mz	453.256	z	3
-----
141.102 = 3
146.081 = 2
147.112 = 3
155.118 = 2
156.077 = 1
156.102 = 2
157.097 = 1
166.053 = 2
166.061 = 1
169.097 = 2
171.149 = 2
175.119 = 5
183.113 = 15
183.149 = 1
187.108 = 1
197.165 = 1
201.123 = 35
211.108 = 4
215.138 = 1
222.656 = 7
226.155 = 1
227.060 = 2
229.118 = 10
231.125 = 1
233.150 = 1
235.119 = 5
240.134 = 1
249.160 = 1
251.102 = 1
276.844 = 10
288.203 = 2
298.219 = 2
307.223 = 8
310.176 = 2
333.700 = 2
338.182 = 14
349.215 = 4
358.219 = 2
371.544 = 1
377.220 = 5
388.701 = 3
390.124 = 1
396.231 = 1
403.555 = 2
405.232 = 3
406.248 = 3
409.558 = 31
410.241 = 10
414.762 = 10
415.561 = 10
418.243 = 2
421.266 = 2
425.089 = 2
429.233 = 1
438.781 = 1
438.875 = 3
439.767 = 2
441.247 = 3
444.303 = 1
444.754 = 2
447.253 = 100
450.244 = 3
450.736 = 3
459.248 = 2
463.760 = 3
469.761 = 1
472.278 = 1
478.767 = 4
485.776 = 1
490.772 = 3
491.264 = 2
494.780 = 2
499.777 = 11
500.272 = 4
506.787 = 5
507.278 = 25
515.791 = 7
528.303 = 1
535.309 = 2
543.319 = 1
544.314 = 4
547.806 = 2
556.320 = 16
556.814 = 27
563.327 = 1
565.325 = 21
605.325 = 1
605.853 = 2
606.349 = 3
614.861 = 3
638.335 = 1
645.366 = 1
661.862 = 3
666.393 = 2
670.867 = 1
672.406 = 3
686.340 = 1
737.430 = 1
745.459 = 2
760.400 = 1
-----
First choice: EVVSDRVERRL 99%
Elemental formula: C56H100N20O19; Monoisotopic mass: 1356.7474 Da; Intensity explained: 57%; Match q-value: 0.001; Protein's organism: Homo sapiens; Precursor neutral mass: 1356.746 Da; Stretches of unproven order: V7-E8, R10-L11
Labelled peaks: 447.253 -> parent-H2O^3+; 201.123 -> a2; 556.814 -> y9-NH3^2+; 507.278 -> y8-NH3^2+; 565.325 -> y9^2+; 556.320 -> y4-NH3; 410.241 -> y10^3+; 414.762 -> y6^2+; 229.118 -> b2; 515.791 -> y8^2+; 222.656 -> y3^2+; 506.787 -> y8-H2O^2+; 377.220 -> y9^3+; 211.108 -> b2-H2O; 606.349 -> y10-NH3^2+; 406.248 -> y6-NH3^2+; 463.760 -> y7-NH3^2+; 614.861 -> y10^2+; 169.097 -> VS-H2O internal; 288.203 -> y2; 605.853 -> y10-H2O^2+; 310.176 -> b3-H2O; 686.340 -> b6; 444.303 -> y3; 187.108 -> VS internal; 472.278 -> y7^2+; 605.325 -> b10-NH3^2+

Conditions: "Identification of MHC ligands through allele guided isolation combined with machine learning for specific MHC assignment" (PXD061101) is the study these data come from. Sampled organism(s): Homo sapiens. Recorded for this sample: strain: LP-1; material: cell line MHC class I immunopeptides; extract: sequential acetonitrile elution (mix). The peptides were not produced by a protease digestion step. The instrument was Q Exactive, and the fragmentation method was HCD.